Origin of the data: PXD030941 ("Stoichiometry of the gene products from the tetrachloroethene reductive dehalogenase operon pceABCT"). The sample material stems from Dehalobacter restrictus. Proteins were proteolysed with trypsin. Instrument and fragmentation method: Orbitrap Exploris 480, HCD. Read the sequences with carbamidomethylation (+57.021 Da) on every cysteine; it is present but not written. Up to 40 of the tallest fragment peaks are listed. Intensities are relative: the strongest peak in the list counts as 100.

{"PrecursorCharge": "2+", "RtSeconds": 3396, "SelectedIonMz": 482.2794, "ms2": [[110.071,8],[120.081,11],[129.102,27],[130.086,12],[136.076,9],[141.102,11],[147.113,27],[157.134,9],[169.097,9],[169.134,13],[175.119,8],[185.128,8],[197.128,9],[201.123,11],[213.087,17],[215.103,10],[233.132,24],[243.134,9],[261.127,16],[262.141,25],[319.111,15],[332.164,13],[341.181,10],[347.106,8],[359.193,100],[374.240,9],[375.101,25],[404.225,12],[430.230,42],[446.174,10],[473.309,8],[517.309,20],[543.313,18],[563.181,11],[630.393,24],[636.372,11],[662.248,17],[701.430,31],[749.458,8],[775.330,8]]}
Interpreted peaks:
y1	147.113
y1-H2O	129.102
y1-NH3	130.086
y5	636.372
b2	215.103
Y immonium	136.076
y3	374.240
y6	749.458
y4	473.309
ID: VDIYVNIK
Certainty: probable
PTMs: none; Formula: C45H74N10O13; Share of listed intensity explained: 18%; From protein: YicC family protein (GQ588_11175, A0A857DM09); Protein positions: 62-69; Taxon: Dehalobacter restrictus; Neutral mass: 962.544 Da; Order taken from the database: V1-D2, N6-I7